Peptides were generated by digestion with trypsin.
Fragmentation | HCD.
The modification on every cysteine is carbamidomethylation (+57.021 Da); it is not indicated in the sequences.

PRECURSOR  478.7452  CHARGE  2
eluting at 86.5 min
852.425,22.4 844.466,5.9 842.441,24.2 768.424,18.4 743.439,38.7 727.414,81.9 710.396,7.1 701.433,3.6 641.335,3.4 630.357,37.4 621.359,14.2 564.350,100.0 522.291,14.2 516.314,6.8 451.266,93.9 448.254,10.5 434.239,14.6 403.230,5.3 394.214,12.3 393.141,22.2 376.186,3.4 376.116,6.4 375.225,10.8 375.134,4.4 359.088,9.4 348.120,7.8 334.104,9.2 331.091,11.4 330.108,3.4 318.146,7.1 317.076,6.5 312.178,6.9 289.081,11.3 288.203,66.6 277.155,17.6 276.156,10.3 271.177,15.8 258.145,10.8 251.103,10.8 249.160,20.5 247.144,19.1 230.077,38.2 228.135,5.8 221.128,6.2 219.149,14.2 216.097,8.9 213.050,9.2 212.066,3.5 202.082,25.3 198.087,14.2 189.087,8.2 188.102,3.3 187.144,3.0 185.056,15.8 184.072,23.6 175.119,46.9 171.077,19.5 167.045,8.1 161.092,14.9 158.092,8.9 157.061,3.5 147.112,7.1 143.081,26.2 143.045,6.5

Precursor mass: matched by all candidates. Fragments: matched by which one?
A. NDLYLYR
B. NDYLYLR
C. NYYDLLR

NDYLYLR (B). Looking at matched b and y ions, we get 5 for A, 8 for B and 4 for C.

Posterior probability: 99%
Identified fragments: 158.092 [y1-NH3], 175.119 [y1], 202.082 [a2], 212.066 [b2-H2O], 213.050 [b2-NH3], 230.077 [b2], 249.160 [int YL-CO], 271.177 [y2-NH3], 277.155 [int YL], 288.203 [y2], 376.116 [b3-NH3], 393.141 [b3], 434.239 [y3-NH3], 451.266 [y3], 564.350 [y4], 727.414 [y5], 842.441 [y6]